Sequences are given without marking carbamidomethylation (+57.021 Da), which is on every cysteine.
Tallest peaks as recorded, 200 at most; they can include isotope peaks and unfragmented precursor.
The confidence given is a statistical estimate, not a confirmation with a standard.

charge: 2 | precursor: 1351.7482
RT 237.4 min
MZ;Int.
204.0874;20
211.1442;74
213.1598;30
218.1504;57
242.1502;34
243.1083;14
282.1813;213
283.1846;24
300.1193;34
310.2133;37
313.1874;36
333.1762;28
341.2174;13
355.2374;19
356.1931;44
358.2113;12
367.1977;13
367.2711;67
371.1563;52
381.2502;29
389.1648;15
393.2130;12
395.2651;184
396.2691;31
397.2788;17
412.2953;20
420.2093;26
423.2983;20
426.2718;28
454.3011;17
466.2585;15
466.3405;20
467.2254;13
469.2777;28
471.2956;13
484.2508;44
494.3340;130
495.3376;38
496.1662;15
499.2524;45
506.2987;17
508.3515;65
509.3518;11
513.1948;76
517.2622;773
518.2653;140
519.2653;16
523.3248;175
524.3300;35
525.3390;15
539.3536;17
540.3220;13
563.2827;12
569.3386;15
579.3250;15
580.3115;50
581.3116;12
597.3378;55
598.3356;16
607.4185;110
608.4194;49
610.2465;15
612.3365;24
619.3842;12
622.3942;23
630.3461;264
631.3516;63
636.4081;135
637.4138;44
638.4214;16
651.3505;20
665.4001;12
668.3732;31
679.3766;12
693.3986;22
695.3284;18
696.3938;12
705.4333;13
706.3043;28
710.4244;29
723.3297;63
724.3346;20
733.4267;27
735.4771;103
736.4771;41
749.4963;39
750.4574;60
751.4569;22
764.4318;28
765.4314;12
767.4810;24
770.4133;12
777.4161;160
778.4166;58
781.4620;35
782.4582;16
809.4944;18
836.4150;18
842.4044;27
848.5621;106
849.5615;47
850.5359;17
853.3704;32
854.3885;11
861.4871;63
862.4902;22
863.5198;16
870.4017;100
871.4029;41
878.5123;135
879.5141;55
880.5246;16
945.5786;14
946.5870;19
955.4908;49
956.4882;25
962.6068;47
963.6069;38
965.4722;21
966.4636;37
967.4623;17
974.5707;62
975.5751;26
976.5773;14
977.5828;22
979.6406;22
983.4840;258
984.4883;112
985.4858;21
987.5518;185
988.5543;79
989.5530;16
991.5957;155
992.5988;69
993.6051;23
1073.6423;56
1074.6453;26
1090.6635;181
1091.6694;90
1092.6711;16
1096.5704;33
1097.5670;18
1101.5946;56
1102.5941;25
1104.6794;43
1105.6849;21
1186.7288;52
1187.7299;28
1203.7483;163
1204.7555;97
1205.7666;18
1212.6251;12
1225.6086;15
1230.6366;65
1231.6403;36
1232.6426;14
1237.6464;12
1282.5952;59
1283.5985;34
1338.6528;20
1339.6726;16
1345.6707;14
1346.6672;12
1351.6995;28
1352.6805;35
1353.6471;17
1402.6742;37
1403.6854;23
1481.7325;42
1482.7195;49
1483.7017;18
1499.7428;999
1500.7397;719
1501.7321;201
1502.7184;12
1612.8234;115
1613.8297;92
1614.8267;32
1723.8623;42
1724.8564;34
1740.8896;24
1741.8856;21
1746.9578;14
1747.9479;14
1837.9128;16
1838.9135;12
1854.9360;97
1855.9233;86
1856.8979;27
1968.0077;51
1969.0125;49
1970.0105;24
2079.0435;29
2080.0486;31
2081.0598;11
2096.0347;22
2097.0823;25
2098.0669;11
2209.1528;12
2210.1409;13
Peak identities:
211.1442  internal PI
213.1598  b2
218.1504  y2
242.1502  internal IQ
243.1083  internal NQ
282.1813  internal PIA
283.1846  internal PIA 13C
300.1193  internal PSD
310.2133  b3
313.1874  internal AIQ
333.1762  y3
355.2374  internal IQL
356.1931  internal QLN
358.2113  internal PIF
371.1563  internal PSDA
381.2502  internal VPIA
395.2651  internal PIAI
396.2691  internal PIAI 13C
420.2093  y4
423.2983  b4
426.2718  internal IAIQ
466.3405  a5
469.2777  internal IQLN
471.2956  internal PIFL
484.2508  internal QLNQ
494.3340  b5
495.3376  b5 13C
499.2524  y5-H2O
513.1948  internal PGDEN
517.2622  y5
518.2653  y5 13C
519.2653  y5 13C2
523.3248  internal PIAIQ
524.3300  internal PIAIQ 13C
607.4185  b6
608.4194  b6 13C
610.2465  internal PGDENP
612.3365  y6-H2O
630.3461  y6
631.3516  y6 13C
636.4081  internal PIAIQL
637.4138  internal PIAIQL 13C
638.4214  internal PIAIQL 13C2
735.4771  b7
736.4771  b7 13C
777.4161  y7
778.4166  y7 13C
848.5621  b8
849.5615  b8 13C
945.5786  b9-NH3
962.6068  b9
963.6069  b9 13C
987.5518  y9
988.5543  y9 13C
989.5530  y9 13C2
1073.6423  b10-NH3
1074.6453  b10-NH3 13C
1090.6635  b10
1091.6694  b10 13C
1092.6711  b10 13C2
1096.5704  y20-NH3 2+
1101.5946  y10
1102.5941  y10 13C
1186.7288  b11-NH3
1187.7299  b11-NH3 13C
1203.7483  b11
1204.7555  b11 13C
1205.7666  b11 13C2
1212.6251  y11-H2O
1230.6366  y11
1231.6403  y11 13C
1232.6426  y11 13C2
1345.6707  y12
1346.6672  y12 13C
1402.6742  y13
1403.6854  y13 13C
1481.7325  y14-H2O
1482.7195  y14-NH3
1499.7428  y14
1500.7397  y14 13C
1501.7321  y14 13C2
1612.8234  y15
1613.8297  y15 13C
1614.8267  y15 13C2
1723.8623  y16-NH3
1724.8564  y16-NH3 13C
1740.8896  y16
1741.8856  y16 13C
1837.9128  y17-NH3
1838.9135  y17-NH3 13C
1854.9360  y17
1968.0077  y18
1969.0125  y18 13C
1970.0105  y18 13C2
2079.0435  y19-NH3
2080.0486  y19-NH3 13C
2081.0598  y19-NH3 13C2
2209.1528  y20
2210.1409  y20 13C
Likeliest peptide: IVPIAIQLNQIPGDENPIFLPSDAK
Estimated probability: 99%
Chemical formula: C124H200N30O37
Calculated mass: 2701.4691 Da
Error: +4.7 ppm
Matched intensity: 71%
Bonds covered: 21 of 24
From protein: Polyunsaturated fatty acid 5-lipoxygenase (ALOX5, P09917)
Position in protein: 321-345
Species: Homo sapiens
Observed mass: 2701.482 Da

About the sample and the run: Species sampled: Homo sapiens. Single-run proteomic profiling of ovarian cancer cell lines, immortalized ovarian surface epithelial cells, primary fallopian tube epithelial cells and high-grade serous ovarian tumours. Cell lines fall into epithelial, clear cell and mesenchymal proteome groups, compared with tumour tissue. Sample conditions: material: high-grade serous ovarian tumour tissue; clinical group: high-grade serous ovarian cancer. For digestion, trypsin was used. Fragmentation used: HCD.